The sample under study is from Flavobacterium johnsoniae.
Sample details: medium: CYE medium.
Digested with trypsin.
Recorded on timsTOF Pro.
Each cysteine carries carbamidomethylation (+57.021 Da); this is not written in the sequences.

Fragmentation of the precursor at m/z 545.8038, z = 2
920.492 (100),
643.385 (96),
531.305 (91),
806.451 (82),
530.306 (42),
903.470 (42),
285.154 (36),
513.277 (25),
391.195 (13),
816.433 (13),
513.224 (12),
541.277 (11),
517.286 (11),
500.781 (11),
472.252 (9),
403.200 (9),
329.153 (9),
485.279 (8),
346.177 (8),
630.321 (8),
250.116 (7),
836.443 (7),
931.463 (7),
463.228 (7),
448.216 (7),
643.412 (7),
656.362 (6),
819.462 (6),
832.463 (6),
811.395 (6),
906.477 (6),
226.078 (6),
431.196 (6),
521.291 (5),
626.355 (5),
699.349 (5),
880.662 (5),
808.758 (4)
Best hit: AVNYINQIR (0.99)
Calculated monoisotopic mass: 1089.5931 Da
Matched intensity: 61%
Backbone bonds with an ion: 4 of 8
Organism: Flavobacterium johnsoniae
Cleavage: one end was not made by the enzyme
Matched peaks: b3 at 285.154, internal NYI at 391.195, b4-NH3 at 431.196, b4 at 448.216, y4-NH3 at 513.277, y4 at 530.306, y5-NH3 at 626.355, y5 at 643.385, y6 at 806.451, y7-NH3 at 903.470, y7 at 920.492